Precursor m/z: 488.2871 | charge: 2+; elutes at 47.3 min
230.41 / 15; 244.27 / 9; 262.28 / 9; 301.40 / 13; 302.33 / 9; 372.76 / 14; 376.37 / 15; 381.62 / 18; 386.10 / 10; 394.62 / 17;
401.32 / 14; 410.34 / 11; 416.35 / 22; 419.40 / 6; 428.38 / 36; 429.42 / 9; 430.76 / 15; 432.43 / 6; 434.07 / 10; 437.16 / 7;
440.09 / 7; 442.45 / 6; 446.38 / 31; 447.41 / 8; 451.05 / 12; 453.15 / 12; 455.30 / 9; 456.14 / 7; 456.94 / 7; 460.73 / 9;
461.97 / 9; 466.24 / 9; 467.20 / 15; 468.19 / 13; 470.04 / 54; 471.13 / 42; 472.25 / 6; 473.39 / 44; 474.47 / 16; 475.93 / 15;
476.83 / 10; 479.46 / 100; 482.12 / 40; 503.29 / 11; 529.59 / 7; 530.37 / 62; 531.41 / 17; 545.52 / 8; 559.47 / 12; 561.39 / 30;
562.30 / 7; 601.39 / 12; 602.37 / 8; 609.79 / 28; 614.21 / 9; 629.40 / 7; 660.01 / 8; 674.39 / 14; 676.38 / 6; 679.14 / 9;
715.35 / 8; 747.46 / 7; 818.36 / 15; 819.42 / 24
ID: SSATVGPK(tmt)
ID confidence: 98%
Mods: a TMT 6/10/11-plex tag on K8
Monoisotopic mass: 974.5600 Da
Matched intensity: 32%
Bonds covered: 5 of 7
Species: Mus musculus
Measured neutral mass: 974.560 Da
Order not fixed by the main ion series: A3-T4
Fragment matches: precursor-H2O++ 479.46 | y3 530.37 | y2 473.39 | b5 446.38 | y3 isotope 531.41 | y2 isotope 474.47 | y1 376.37 | y6++ 401.32 | b6 503.29 | y2-H2O 455.30 | b5 isotope 447.41 | y4 629.40

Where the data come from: Origin (species): Mus musculus. Cleaved with trypsin. MS2 spectra: CID, acquired on Orbitrap Fusion. Fragments were measured at unit resolution, so match them within 0.5 m/z.